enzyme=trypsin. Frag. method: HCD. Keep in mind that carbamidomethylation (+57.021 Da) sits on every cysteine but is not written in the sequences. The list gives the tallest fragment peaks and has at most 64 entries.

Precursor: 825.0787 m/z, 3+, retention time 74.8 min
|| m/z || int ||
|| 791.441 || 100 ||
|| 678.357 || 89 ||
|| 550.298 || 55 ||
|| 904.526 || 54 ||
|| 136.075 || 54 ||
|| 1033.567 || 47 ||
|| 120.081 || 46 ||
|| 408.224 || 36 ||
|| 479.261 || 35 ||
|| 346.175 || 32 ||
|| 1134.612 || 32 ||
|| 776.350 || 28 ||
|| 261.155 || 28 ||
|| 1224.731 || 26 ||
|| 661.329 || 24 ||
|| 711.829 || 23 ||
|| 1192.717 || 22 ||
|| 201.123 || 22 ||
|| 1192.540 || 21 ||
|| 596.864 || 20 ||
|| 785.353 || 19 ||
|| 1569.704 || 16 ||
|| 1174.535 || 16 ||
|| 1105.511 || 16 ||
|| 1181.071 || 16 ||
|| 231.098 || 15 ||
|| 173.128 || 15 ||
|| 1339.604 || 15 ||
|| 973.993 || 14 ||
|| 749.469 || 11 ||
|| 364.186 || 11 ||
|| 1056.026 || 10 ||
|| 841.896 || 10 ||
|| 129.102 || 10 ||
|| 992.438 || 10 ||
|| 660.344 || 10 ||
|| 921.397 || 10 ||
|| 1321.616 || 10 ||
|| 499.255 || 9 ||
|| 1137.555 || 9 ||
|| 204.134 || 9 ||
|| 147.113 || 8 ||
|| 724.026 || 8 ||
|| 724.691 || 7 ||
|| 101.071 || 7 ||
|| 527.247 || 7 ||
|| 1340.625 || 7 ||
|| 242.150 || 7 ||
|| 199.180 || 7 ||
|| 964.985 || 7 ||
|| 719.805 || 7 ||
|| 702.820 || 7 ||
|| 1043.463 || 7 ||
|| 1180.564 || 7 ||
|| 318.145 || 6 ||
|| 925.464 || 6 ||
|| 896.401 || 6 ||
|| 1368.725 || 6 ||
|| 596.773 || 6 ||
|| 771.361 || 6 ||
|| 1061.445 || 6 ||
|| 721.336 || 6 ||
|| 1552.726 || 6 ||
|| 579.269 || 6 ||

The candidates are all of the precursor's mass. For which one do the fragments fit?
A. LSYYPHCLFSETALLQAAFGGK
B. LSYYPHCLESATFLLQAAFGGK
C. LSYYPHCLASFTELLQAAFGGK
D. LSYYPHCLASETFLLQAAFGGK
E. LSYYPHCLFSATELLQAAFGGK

C
Matches (b and y ions) = 19 for A, 20 for B, 26 for C, 24 for D and 22 for E.

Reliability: 0.99
Matched peaks: 101.071 imm Q, 120.081 imm F, 129.102 y1-H2O+, 136.075 imm Y, 147.113 y1+, 173.128 a2+, 201.123 b2+, 204.134 y2+, 231.098 internal-TE, 242.150 internal-LQ, 261.155 y3+, 346.175 b3-H2O+, 364.186 b3+, 408.224 y4+, 479.261 y5+, 499.255 a4+, 527.247 b4+, 550.298 y6+, 579.269 internal-PHCLA, 596.773 b10++, 661.329 y7-NH3+, 678.357 y7+, 711.829 b12-H2O++, 776.350 b13-H2O++, 785.353 b13++, 791.441 y8+, 841.896 b14++, 904.526 y9+, 921.397 b7+, 925.464 y17++, 964.985 y18-H2O++, 973.993 y18++, 1033.567 y10+, 1105.511 b9+, 1134.612 y11+, 1174.535 b10-H2O+, 1180.564 y21++, 1181.071 y21++ 13C, 1192.540 b10+, 1339.604 b11+, 1368.725 y13+, 1569.704 b13+